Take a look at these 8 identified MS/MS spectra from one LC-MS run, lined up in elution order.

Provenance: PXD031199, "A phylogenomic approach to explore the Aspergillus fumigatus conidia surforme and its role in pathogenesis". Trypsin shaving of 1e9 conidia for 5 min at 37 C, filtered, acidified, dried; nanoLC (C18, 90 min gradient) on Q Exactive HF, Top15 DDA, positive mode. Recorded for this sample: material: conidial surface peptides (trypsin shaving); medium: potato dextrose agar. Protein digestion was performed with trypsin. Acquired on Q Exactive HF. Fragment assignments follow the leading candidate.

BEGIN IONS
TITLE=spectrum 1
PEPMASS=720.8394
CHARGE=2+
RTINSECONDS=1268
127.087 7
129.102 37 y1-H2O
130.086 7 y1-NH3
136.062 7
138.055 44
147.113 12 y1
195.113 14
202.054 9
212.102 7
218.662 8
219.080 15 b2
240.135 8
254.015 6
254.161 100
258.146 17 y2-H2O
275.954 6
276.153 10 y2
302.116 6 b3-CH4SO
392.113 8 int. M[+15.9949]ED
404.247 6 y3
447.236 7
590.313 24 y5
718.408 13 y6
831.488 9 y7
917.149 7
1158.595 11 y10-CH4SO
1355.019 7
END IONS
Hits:
  AM[+15.9949]M[+15.9949]EDLKGEKEK [99%]
Formula: C58H101N15O23S2
Monoisotopic mass: 1439.6636 Da
Share of listed intensity explained: 42%
Bonds covered: 7 of 11

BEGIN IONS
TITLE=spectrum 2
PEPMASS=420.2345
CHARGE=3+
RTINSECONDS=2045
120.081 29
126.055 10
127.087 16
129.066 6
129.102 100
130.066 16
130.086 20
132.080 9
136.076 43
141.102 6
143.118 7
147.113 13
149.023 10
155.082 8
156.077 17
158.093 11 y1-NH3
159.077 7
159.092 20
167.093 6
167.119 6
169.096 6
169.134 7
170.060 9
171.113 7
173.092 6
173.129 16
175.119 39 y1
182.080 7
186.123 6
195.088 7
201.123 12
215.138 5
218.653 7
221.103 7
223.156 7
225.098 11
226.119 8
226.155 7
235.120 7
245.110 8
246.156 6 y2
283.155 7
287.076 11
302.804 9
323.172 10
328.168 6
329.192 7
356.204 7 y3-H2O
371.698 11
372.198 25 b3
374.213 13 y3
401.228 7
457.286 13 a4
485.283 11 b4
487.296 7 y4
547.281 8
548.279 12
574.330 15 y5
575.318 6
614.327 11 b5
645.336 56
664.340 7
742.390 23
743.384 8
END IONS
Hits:
  RSQLEASIQAR [99%]
Formula: C51H91N19O18
Monoisotopic mass: 1257.6789 Da
Share of listed intensity explained: 19%
Bonds covered: 8 of 10

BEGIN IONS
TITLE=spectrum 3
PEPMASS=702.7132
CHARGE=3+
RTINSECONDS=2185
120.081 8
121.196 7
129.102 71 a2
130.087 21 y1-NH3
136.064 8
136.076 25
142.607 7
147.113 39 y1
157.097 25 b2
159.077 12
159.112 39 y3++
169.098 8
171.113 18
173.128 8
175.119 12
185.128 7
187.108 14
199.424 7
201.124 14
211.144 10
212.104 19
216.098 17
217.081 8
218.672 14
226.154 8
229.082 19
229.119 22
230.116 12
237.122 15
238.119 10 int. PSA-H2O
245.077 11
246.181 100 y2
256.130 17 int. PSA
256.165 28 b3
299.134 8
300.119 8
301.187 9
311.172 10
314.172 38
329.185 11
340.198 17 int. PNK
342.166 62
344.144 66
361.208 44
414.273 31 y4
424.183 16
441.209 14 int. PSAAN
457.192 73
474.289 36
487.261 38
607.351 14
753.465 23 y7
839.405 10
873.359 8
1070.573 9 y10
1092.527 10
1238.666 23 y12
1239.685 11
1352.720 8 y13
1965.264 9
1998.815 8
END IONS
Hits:
  GVVATPSAANPASTEPNKPAVK [90%]
Formula: C91H152N26O31
Monoisotopic mass: 2105.1117 Da
Share of listed intensity explained: 37%
Bonds covered: 10 of 21

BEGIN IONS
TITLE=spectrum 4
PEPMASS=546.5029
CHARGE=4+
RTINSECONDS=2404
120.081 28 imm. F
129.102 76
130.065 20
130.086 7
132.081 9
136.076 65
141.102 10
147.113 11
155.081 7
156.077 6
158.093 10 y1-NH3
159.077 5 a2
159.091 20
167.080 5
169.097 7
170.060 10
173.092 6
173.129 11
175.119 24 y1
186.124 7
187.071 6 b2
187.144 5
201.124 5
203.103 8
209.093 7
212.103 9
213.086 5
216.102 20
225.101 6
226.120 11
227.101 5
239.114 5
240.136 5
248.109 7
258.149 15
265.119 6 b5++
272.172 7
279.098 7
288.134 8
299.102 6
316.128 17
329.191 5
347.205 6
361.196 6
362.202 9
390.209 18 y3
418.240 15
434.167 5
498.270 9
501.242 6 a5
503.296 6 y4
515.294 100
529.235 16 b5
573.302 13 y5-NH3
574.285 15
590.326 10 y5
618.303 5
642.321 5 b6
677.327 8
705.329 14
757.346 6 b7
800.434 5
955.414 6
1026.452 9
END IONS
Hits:
  ADRGELDSDDKDFESLQSR [90%]
Formula: C88H139N27O38
Monoisotopic mass: 2181.9774 Da
Share of listed intensity explained: 20%
Bonds covered: 8 of 18

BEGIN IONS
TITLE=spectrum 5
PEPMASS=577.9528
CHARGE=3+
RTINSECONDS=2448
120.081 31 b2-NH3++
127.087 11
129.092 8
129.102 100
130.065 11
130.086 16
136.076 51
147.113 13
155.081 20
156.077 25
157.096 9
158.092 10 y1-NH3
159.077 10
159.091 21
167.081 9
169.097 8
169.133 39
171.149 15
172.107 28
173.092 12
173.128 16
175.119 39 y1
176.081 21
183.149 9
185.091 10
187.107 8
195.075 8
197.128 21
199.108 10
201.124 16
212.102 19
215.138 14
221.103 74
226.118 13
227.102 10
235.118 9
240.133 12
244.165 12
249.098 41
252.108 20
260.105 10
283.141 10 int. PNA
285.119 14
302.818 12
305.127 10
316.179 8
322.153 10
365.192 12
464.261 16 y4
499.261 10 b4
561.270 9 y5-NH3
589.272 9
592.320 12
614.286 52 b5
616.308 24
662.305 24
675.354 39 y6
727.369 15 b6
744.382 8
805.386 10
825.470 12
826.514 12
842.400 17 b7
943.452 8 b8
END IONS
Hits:
  RVQDDIDTNPNAAFR [99%]
Formula: C72H114N24O26
Monoisotopic mass: 1730.8336 Da
Share of listed intensity explained: 21%
Bonds covered: 8 of 14

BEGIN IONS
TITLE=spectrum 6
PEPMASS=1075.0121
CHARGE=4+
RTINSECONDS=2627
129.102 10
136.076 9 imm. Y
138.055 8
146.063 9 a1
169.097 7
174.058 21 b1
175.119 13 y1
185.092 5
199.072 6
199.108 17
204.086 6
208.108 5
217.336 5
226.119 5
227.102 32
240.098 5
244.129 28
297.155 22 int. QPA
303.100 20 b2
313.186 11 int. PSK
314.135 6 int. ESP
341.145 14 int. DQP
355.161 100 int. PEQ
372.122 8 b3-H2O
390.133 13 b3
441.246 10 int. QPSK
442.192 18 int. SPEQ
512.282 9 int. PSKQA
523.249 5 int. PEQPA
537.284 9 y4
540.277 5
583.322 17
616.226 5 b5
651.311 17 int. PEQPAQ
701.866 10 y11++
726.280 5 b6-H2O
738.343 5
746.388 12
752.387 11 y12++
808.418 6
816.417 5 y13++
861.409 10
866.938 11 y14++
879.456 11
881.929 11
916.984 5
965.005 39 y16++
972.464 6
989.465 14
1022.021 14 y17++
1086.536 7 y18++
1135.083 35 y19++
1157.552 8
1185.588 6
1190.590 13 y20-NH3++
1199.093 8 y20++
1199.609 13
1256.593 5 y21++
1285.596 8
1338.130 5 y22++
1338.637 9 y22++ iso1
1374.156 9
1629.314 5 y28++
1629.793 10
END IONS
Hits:
  [+42.0106]-MESPEQPAQPSKQAAYDQPENPVTQTPQEQRVQPHQR [99%]
Formula: C181H282N56O64S
Monoisotopic mass: 4296.0254 Da
Share of listed intensity explained: 63%
Bonds covered: 18 of 36

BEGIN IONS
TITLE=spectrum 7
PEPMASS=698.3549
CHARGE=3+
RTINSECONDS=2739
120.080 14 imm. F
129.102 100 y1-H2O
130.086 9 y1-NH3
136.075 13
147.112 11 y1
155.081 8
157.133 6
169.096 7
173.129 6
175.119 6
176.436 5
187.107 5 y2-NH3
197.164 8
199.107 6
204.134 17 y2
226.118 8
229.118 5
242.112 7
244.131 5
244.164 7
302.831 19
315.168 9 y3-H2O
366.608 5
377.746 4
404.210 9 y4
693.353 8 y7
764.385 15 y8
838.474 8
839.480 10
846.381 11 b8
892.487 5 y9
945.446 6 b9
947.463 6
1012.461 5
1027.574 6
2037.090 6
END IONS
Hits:
  KLDSSADEVNAAKAAFAAEGK [90%]
Formula: C89H145N25O33
Monoisotopic mass: 2092.0437 Da
Share of listed intensity explained: 57%
Bonds covered: 8 of 20

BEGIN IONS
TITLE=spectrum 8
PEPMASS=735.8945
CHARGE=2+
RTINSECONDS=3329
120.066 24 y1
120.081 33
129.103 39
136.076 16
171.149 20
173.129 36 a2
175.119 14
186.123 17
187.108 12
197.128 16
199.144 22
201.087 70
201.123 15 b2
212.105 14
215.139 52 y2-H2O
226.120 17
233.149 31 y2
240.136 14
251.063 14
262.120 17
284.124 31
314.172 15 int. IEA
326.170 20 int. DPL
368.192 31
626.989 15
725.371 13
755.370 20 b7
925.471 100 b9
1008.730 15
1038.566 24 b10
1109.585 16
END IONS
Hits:
  SIRGEDPLGIEALT [90%]
Formula: C63H107N17O23
Monoisotopic mass: 1469.7726 Da
Share of listed intensity explained: 42%
Bonds covered: 6 of 13